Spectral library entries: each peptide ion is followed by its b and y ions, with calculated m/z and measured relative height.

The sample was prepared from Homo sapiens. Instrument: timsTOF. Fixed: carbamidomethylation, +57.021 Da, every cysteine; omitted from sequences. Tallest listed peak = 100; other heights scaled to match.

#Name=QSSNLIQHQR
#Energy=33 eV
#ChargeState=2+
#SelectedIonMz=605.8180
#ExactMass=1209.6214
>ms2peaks
303.178(34) <y2>
417.173(37) <b4>
440.236(27) <y3>
530.257(18) <b5>
568.295(57) <y4>
643.341(17) <b6>
681.379(100) <y5>
771.400(17) <b7>
794.463(14) <y6>
908.458(11) <b8>
908.506(22) <y7>
995.538(18) <y8>
1036.517(12) <b9>
1082.570(9) <y9>

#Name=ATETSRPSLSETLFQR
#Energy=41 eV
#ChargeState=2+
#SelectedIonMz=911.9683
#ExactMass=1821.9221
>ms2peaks
646.315(100) <b6>
664.378(54) <y5>
880.452(47) <y7>
1177.621(86) <y10>
1333.722(71) <y11>

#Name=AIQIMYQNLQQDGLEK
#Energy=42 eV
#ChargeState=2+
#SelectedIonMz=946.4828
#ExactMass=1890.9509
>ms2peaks
276.155(26) <y2>
313.187(100) <b3>
389.239(17) <y3>
426.271(97) <b4>
446.261(33) <y4>
557.312(31) <b5>
561.288(29) <y5>
689.346(69) <y6>
720.375(41) <b6>
817.405(49) <y7>
848.433(36) <b7>
930.489(21) <y8>
962.476(38) <b8>
1044.532(39) <y9>
1075.560(30) <b9>
1172.591(27) <y10>
1331.678(52) <b11>
1335.654(40) <y11>
1466.694(38) <y12>
1579.778(51) <y13>

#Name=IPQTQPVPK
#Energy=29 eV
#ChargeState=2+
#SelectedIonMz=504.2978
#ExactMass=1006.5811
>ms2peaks
244.166(100) <y2>
343.234(46) <y3>
440.287(43) <y4>
568.309(29) <b5>
665.362(24) <b6>
764.430(39) <b7>
894.504(48) <y8>

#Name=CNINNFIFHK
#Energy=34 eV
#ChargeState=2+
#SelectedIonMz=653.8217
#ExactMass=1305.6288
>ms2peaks
275.081(100) <b2>
284.172(41) <y2>
388.165(44) <b3>
431.240(28) <y3>
502.208(89) <b4>
544.324(61) <y4>
616.251(54) <b5>
691.393(56) <y5>
763.319(84) <b6>
805.436(37) <y6>
876.403(67) <b7>
919.478(45) <y7>
1023.472(27) <b8>
1032.562(48) <y8>
1146.605(78) <y9>
1160.531(64) <b9>

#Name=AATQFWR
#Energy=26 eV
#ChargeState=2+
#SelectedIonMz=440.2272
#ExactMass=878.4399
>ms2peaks
361.198(36) <y2>
372.188(36) <b4>
508.267(100) <y3>
519.256(10) <b5>
636.325(97) <y4>
705.336(20) <b6>
737.373(70) <y5>
808.410(16) <y6>

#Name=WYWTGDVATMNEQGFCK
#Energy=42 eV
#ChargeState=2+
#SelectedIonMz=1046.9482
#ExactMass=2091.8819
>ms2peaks
350.150(82) <b2>
511.233(86) <y4>
536.229(62) <b3>
637.277(74) <b4>
639.292(84) <y5>
694.298(100) <b5>
768.334(84) <y6>
809.325(45) <b6>
882.377(47) <y7>
908.394(69) <b7>
979.431(48) <b8>
1114.466(66) <y9>
1185.503(43) <y10>
1456.620(93) <y13>
1557.667(80) <y14>